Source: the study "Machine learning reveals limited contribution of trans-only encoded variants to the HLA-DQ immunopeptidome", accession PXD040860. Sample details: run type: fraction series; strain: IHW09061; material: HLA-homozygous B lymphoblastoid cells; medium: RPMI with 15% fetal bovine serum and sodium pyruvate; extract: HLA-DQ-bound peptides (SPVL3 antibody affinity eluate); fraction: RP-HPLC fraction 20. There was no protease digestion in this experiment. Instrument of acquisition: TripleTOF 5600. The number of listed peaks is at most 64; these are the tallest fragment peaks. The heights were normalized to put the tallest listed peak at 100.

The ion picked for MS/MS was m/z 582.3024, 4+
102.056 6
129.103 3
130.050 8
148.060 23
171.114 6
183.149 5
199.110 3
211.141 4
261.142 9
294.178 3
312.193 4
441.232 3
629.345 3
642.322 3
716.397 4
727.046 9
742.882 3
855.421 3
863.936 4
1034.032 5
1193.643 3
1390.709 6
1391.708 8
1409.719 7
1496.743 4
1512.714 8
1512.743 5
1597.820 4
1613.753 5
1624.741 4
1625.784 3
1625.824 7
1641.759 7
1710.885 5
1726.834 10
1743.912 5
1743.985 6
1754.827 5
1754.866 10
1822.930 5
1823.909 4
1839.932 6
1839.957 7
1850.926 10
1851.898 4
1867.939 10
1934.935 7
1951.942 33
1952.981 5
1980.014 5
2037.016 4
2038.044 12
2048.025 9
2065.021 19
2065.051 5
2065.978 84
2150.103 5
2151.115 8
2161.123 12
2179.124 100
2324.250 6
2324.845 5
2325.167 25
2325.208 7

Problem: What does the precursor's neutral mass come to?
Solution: Evaluating 4 × (m/z − 1.00728) gives 2325.180 Da.

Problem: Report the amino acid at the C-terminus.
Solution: Glutamate [E].

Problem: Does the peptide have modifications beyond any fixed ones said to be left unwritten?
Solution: No, none.

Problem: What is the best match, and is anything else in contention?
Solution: TPLETKGRFYTDSNGREILE
Reliability: confident

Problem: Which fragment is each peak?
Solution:
m/z 102.056: imm(E)
m/z 130.050: y1-H2O
m/z 148.060: y1
m/z 171.114: a2
m/z 183.149: internal PL-CO
m/z 199.110: b2
m/z 211.141: internal PL
m/z 261.142: y2
m/z 294.178: b3-H2O
m/z 312.193: b3
m/z 441.232: b4
m/z 716.397: y6
m/z 727.046: b19³⁺
m/z 1193.643: b10
m/z 1391.708: b12-H2O
m/z 1409.719: b12
m/z 1496.743: b13
m/z 1823.909: b16
m/z 1867.939: y16-H2O
m/z 1934.935: b17-H2O
m/z 1952.981: b17
m/z 2038.044: a18
m/z 2048.025: b18-H2O
m/z 2065.978: b18
m/z 2151.115: a19
m/z 2161.123: b19-H2O
m/z 2179.124: b19

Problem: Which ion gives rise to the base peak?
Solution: You are looking at b19 at m/z 2179.124, which corresponds to the first 19 residues (TPLETKGRFYTDSNGREIL), charge 1+.

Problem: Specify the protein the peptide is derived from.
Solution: Lysosomal alpha-mannosidase (MAN2B1, O00754), residues 735 to 754.

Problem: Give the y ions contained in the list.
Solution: y1, y2 and y6.

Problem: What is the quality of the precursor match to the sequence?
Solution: By calculation the m/z is 582.2973, which means an error of +8.8 ppm.